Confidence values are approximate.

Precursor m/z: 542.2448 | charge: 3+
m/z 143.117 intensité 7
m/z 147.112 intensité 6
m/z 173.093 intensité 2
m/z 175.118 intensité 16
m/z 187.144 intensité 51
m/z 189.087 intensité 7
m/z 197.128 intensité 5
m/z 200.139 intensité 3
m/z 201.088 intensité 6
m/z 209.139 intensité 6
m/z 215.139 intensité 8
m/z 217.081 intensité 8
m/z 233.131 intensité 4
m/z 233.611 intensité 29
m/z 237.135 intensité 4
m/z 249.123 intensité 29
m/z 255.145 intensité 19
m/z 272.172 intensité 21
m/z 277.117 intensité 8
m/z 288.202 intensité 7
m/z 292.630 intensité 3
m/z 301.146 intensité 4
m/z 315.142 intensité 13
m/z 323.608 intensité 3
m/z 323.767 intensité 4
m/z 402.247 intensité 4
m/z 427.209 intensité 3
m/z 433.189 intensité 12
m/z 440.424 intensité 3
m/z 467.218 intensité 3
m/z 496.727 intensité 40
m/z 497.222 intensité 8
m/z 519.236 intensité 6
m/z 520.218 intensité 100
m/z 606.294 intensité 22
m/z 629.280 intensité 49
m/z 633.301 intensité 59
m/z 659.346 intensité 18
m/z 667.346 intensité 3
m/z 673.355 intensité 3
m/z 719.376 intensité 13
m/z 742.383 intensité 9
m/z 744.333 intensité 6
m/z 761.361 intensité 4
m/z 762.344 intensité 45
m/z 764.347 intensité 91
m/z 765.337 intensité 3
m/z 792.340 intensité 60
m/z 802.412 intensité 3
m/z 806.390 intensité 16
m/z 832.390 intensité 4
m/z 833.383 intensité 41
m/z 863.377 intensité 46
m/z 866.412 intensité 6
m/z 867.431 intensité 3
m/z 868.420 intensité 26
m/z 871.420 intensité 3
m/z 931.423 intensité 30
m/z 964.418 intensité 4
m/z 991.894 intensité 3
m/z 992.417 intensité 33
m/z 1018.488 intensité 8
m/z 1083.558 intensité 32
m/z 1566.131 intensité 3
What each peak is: no assignments
Proposed peptide: no confident match

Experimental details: Sample origin: Caenorhabditis elegans. Whole-worm lysate pulldown with biotinylated modified RNA baits; TCEP reduction, iodoacetamide alkylation, Lys-C/trypsin digestion, C18 desalting; nano RP-LC (50 cm EASY-Spray C18, 4 h gradient) on Q Exactive, DDA top-15 HCD; MaxQuant, iBAQ. The sample: material: whole worm lysate, RNA bait pulldown; time: gravid adult; medium: NGM plates with E. coli HB101. Proteolysis: trypsin. Source instrument: Q Exactive. Peaks come from MaxQuant's processed lists, in which most multiply charged fragments are given as 1+.